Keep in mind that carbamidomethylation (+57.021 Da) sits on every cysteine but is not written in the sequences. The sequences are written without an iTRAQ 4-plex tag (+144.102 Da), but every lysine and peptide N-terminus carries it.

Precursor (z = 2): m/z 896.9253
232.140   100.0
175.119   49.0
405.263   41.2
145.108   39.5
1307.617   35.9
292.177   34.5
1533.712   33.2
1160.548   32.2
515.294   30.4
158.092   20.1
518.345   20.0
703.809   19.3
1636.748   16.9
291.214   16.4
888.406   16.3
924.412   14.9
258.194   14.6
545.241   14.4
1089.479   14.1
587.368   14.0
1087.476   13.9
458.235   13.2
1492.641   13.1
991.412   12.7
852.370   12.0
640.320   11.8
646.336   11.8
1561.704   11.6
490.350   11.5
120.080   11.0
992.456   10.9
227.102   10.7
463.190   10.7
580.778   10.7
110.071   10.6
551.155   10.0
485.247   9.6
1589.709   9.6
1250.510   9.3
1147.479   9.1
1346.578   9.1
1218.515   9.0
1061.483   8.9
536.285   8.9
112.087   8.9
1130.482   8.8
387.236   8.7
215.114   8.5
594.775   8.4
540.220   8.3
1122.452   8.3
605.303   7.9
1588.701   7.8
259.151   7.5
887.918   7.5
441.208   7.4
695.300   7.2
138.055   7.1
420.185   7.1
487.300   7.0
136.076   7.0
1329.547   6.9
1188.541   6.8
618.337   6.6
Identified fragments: no assignments
Top hit: no confident match

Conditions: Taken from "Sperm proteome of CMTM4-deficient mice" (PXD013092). The origin of the sample is Mus musculus. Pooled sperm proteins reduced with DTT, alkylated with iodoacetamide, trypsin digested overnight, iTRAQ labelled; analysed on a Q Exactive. Sample conditions: material: sperm; itraq mix: Cmtm4 knockout and wild type. Protease used: trypsin. Spectrometer: Q Exactive.